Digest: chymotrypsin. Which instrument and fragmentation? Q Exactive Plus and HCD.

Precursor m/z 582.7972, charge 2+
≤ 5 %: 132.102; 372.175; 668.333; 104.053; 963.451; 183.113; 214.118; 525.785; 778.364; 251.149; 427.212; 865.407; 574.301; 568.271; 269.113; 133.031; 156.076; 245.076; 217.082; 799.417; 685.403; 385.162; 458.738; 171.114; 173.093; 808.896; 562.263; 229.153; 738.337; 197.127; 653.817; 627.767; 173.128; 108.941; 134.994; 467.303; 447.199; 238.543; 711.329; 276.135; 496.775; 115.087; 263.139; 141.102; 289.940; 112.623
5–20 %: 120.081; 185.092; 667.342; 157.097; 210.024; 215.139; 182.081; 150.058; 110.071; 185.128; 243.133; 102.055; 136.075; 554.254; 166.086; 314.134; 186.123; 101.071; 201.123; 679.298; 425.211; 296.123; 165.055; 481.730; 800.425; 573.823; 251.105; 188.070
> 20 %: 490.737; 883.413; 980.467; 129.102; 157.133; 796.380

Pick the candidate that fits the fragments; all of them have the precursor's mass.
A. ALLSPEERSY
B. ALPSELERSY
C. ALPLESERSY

Candidate B. Count of matched b and y ions: 7 for A, 10 for B and 8 for C.

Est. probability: 0.99
Identified fragments:
ion	m/z
imm E	102.06
imm Y	136.08
internal PS-28	157.10
a2	157.13
y1	182.08
internal PS	185.09
b2	185.13
internal EL-28	215.14
internal SE	217.08
internal EL	243.13
y2-18	251.11
y2	269.11
internal PSE-18	296.12
internal PSE	314.13
internal ELE	372.18
y3	425.21
y8-18(2+)	481.73
y8(2+)	490.74
y4	554.25
y5	667.34
y6-18	778.36
y6	796.38
y7-18	865.41
y7	883.41
y8	980.47